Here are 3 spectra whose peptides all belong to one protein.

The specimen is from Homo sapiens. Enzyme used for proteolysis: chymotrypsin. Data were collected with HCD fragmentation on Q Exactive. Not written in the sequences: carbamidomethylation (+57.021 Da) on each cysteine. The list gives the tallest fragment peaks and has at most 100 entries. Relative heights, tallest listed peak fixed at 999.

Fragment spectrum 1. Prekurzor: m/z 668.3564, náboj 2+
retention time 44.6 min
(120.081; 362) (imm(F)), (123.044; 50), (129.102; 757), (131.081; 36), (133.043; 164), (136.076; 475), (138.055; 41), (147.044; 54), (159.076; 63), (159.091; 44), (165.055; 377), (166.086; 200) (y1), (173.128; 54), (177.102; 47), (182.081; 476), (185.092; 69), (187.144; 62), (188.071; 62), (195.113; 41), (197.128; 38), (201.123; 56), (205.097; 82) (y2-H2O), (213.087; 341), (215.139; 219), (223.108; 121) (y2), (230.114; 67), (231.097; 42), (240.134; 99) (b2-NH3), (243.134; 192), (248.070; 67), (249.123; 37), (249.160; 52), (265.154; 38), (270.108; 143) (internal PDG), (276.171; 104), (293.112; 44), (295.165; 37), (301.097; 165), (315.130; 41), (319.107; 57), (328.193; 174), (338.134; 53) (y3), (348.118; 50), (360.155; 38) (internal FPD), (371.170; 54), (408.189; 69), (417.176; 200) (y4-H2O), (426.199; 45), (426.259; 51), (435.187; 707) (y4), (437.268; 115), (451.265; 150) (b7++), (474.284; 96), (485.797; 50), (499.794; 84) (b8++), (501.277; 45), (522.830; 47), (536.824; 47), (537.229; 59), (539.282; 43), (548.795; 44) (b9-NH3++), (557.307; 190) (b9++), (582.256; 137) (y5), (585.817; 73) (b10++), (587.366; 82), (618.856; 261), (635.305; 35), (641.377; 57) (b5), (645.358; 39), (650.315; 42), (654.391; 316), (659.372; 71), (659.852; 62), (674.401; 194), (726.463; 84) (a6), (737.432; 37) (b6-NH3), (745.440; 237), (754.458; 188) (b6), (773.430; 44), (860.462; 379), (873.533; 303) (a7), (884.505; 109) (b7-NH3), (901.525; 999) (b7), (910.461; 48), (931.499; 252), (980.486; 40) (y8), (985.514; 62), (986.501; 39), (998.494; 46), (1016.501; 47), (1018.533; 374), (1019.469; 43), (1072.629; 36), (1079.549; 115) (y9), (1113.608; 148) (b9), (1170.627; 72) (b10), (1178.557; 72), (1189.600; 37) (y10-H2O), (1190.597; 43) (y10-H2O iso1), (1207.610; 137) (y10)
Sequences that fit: {"KQVRELFPDGF": 0.99}

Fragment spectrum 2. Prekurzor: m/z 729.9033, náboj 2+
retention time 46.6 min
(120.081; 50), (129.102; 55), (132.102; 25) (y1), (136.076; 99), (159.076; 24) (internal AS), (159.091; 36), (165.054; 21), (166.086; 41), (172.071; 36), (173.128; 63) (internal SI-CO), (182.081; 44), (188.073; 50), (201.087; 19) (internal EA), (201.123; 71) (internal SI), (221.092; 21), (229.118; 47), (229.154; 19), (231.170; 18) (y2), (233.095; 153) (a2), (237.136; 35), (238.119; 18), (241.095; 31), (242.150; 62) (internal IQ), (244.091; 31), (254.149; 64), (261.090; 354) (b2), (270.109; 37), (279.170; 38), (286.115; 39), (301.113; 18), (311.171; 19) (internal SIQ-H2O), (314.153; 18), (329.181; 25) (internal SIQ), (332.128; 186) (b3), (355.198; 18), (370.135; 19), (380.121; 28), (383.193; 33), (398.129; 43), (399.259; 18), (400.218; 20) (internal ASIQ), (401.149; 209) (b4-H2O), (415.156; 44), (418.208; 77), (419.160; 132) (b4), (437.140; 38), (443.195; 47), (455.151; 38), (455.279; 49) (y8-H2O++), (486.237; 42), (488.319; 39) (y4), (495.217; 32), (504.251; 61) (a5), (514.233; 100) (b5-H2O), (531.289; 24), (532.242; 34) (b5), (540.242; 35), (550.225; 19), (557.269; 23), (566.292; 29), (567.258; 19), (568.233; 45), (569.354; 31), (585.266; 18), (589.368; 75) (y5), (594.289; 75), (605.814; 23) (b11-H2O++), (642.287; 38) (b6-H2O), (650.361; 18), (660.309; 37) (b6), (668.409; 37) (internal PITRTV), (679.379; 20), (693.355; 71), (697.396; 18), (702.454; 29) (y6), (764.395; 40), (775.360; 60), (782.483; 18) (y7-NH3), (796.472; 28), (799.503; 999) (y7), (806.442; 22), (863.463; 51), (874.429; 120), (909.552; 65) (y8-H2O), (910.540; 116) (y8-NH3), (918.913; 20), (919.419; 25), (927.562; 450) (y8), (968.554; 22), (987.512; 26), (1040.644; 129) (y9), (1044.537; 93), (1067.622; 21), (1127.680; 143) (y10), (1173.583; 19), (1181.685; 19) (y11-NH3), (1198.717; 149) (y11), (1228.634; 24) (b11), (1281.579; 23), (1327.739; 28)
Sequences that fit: {"MEASIQPITRTVL": 0.99}

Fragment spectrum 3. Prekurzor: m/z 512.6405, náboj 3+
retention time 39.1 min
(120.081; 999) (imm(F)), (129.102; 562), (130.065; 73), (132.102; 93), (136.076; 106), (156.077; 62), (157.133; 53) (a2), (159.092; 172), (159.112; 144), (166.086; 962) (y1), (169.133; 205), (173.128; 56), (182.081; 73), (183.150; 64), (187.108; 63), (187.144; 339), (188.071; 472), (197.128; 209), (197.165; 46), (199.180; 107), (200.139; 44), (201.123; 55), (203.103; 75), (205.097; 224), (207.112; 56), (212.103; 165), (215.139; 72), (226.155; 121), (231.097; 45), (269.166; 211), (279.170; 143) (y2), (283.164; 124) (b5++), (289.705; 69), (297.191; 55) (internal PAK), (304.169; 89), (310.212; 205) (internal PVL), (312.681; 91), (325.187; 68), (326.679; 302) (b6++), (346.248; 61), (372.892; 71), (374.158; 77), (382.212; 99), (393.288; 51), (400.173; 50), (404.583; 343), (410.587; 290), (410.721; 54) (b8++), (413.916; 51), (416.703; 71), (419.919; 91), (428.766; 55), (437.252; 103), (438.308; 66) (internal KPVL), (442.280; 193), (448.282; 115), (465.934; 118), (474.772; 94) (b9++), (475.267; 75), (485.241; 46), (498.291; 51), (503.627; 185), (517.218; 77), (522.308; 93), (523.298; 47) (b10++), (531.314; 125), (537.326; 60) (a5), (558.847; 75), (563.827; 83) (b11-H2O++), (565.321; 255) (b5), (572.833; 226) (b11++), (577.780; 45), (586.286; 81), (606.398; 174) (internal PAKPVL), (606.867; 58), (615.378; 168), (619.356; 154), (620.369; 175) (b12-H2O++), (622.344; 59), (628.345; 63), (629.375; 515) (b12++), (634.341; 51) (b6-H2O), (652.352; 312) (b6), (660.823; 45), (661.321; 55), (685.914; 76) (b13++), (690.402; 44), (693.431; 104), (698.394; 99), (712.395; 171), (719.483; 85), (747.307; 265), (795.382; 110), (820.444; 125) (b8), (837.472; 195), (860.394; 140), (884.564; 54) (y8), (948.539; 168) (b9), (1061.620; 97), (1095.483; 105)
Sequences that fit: {"AIRSHSPAKPVLIF": 0.99}

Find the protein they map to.
Activating signal cointegrator 1 complex subunit 3 (ASCC3, Q8N3C0).